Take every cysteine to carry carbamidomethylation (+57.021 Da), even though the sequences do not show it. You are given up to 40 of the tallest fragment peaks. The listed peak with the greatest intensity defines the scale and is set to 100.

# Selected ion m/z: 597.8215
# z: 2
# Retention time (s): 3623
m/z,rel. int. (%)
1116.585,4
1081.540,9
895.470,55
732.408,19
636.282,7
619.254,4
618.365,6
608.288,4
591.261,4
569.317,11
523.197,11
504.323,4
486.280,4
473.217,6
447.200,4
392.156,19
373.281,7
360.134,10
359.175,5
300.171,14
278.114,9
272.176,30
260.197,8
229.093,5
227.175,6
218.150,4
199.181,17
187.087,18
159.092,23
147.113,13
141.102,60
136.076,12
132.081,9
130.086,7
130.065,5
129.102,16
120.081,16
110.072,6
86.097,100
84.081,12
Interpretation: LWYNNMLLK
Conf.: 99%
Modifications: none
Share of listed intensity explained: 71%
Bonds covered: 7 of 8
Marked peaks: 84.08 (immonium K-NH3) | 86.10 (immonium L/I) | 129.10 (y1-H2O) | 130.09 (y1-NH3) | 136.08 (immonium Y) | 147.11 (y1) | 159.09 (immonium W) | 199.18 (int LL-CO) | 227.18 (int LL) | 229.09 (int NN) | 260.20 (y2) | 272.18 (a2) | 278.11 (int YN) | 300.17 (b2) | 359.18 (int NML) | 360.13 (int NNM) | 373.28 (y3) | 392.16 (int YNN) | 473.22 (int NNML) | 504.32 (y4) | 523.20 (int YNNM) | 618.37 (y5) | 732.41 (y6) | 895.47 (y7)

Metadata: Enzyme: trypsin. Spectra were acquired on Q Exactive.